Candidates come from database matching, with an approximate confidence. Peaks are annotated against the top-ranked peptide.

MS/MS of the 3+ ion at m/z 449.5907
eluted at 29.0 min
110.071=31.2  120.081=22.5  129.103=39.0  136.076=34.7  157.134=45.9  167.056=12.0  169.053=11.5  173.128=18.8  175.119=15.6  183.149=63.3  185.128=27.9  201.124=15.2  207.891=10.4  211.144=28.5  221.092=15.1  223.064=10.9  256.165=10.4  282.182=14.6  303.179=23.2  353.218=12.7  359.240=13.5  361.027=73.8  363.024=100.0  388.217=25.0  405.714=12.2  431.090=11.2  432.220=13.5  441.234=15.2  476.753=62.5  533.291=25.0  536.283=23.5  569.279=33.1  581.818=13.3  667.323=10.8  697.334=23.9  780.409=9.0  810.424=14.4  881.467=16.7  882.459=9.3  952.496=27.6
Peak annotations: y1 +R at 175.12 | y2 +Q at 303.18 | y3 +E at 432.22 | y4 +H at 569.28 | y5 +Q at 697.33 | y6 +L at 810.42 | y6(2+) at 405.71 | y7 +A at 881.47 | y7(2+) at 441.23 | y8 +A at 952.50 | y8(2+) at 476.75 | y9(2+) +L at 533.29 | y10(2+) +P at 581.82 | y10(3+) at 388.22 | b2 +IA at 185.13 | b3 +P at 282.18 | a2 at 157.13 | internal PL-CO at 183.15 | internal PL at 211.14 | internal LAA at 256.17 | internal APLA at 353.22 | imm(H) at 110.07
Sequence: IAPLAALQHEQR (prob. 99%)
Formula: C59H99N19O17
Share of listed intensity explained: 56%
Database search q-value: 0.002
Neutral mass: 1345.750 Da

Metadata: Cleaved with trypsin. Acquired on Q Exactive with HCD.